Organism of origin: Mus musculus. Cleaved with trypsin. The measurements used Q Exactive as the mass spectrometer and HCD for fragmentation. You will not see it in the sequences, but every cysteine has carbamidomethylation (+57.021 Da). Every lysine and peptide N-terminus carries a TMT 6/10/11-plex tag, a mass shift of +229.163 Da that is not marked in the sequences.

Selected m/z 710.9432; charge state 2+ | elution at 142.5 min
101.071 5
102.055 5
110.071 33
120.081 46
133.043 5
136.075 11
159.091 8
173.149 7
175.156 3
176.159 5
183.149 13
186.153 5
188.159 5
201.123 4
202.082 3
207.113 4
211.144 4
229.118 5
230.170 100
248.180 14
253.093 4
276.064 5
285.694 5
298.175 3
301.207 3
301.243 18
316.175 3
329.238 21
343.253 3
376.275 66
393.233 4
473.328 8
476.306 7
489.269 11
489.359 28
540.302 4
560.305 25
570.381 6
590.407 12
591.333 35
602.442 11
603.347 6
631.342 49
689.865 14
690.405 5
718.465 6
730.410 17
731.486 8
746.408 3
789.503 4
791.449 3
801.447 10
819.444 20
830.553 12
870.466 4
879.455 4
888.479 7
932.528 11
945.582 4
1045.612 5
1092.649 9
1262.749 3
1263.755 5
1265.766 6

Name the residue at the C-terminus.
K = lysine.

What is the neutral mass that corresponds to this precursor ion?
Neutral mass: 1419.872 Da; formula: (m/z − 1.00728) × 2.

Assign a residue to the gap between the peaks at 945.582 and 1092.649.
The residue mass of phenylalanine (F) is 147.068, which matches the gap of 147.067.

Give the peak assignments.
y1 = 376.275, y2 = 489.359, y3 = 602.442, y4 = 731.486, y5 = 830.553, y6 = 945.582, y7 = 1092.649, b1 = 329.238, b2 = 476.306, b3 = 591.333, b4 = 690.405, b5 = 819.444, b6 = 932.528, b7 = 1045.612, a1 = 301.243, a5 = 791.449, int. VE-CO = 201.123, int. VE = 229.118, Imm-E = 102.055, Imm-F = 120.081, whole tag = 230.170

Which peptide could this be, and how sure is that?
VFDVELLK
Confidence: 99%
Close rivals: none

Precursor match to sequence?
Expected m/z 710.9444; deviation -1.7 ppm.

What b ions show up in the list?
b1, b2, b3, b4, b5, b6 and b7.

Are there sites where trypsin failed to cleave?
Count: 0.

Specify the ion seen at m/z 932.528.
The ion b6 accounts for m/z 932.528: the first 6 residues (VFDVEL), charge 1+.